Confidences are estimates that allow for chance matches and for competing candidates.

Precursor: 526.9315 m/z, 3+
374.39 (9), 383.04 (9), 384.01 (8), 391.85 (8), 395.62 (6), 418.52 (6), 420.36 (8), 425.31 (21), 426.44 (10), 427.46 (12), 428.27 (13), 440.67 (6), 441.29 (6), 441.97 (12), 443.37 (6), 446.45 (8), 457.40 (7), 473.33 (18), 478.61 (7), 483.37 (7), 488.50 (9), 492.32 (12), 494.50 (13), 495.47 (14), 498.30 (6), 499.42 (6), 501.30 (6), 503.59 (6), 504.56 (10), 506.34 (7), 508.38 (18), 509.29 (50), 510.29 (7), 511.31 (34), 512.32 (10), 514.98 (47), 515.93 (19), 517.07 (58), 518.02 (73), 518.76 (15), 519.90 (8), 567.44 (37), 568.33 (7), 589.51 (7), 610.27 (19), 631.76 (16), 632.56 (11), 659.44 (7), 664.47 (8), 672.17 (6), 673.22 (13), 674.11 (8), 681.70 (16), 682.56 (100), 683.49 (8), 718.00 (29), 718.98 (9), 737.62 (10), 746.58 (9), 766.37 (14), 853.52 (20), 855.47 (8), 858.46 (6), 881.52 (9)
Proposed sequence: SGATETGGKMEGVVAGK
How sure: 0.99
Modifications: none
Monoisotopic mass: 1577.7719 Da
Precursor mass error: +0.5 ppm
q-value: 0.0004
Neutral mass: 1577.773 Da
Fragment annotation: y4 at 374.39; b5-18 at 428.27; y5 at 473.33; y10(2+) at 488.50; y11(2+) at 517.07; y12(2+) at 567.44; y13(2+) at 631.76; y7 at 659.44; y14(2+) at 682.56; y15(2+) at 718.00; y16(2+) at 746.58

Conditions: The study covers Bathymodiolus thermophilus and Bathymodiolus azoricus. Conditions of this sample: material: gill tissue. The protease here was trypsin. MS2 resolution: low (0.5 m/z tolerance).